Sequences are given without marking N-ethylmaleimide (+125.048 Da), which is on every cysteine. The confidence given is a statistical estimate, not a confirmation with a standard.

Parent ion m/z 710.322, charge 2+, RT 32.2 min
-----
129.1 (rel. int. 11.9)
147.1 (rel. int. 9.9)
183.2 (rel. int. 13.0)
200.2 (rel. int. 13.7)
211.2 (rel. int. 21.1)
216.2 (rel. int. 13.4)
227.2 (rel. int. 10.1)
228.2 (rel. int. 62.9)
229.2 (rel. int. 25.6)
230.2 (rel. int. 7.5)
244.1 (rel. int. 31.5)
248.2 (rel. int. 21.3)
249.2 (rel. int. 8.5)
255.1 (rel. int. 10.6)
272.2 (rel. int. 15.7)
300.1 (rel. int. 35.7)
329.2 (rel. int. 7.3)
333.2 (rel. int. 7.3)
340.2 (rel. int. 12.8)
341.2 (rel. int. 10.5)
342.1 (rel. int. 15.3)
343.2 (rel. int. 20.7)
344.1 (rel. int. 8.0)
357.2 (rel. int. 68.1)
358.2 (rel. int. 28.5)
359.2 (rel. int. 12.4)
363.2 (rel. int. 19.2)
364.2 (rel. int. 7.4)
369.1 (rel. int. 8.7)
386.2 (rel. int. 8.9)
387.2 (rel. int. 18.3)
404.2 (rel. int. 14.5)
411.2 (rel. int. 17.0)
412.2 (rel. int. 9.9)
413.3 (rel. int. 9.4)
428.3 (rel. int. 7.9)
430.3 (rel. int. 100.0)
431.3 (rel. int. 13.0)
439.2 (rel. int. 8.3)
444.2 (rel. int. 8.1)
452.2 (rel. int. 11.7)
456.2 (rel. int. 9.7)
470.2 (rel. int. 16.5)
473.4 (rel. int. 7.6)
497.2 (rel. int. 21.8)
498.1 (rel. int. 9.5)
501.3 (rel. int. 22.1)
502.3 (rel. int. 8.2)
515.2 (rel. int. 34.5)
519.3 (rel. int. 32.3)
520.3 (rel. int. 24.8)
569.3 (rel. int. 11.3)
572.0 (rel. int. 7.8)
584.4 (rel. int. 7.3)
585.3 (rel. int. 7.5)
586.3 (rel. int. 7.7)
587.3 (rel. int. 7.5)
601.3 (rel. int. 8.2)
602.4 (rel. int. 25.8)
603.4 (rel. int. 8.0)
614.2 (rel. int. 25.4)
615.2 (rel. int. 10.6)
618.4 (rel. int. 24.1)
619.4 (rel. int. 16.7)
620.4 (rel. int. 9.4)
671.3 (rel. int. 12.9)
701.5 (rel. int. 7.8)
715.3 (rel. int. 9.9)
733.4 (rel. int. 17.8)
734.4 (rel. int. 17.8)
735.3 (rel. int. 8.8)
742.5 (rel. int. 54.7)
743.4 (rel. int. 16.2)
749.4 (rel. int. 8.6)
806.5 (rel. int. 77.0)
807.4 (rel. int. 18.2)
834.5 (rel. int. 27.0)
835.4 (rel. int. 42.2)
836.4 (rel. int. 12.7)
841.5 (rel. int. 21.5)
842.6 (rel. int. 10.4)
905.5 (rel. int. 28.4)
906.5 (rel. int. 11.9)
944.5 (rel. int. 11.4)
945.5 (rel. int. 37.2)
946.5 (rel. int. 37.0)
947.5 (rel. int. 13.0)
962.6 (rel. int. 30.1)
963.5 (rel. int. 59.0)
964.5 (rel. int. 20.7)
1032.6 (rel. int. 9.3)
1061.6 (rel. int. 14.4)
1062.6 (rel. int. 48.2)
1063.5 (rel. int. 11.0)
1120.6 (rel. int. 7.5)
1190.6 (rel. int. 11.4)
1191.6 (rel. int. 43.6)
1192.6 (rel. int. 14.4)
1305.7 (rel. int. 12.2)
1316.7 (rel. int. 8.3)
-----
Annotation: 272.2 (a2), 300.1 (b2), 333.2 (y3), 369.1 (b3-H2O), 387.2 (b3), 430.3 (y4), 431.3 (y4 13C), 497.2 (b4-H2O), 498.1 (b4-H2O 13C), 501.3 (y5), 502.3 (y5 13C), 515.2 (b4), 584.4 (y6-H2O), 585.3 (y6-NH3), 586.3 (a5), 602.4 (y6), 603.4 (y6 13C), 614.2 (b5), 615.2 (b5 13C), 671.3 (b6), 701.5 (prec-H2O^2), 749.4 (y7), 806.5 (y8), 807.4 (y8 13C), 905.5 (y9), 906.5 (y9 13C), 1120.6 (y11), 1191.6 (y12), 1192.6 (y12 13C)
Possible identities:
1. CASQVGM(ox)TAPGTR - 0.99
Calculated mass: 1418.6282 Da
Bonds covered: 10 of 12
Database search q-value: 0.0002
Measured neutral mass: 1418.629 Da
Stretches of unproven order: G11-R13

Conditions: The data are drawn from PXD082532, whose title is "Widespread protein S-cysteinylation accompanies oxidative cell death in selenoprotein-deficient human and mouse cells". Organisms in this study: Homo sapiens and Mus musculus. Recorded for this sample: extract: in-gel tryptic digest. Peptides were produced with trypsin as the protease. Instrument used: Orbitrap Fusion Lumos. Fragmentation used: HCD. The fragment scans are low resolution (about ±0.5 m/z).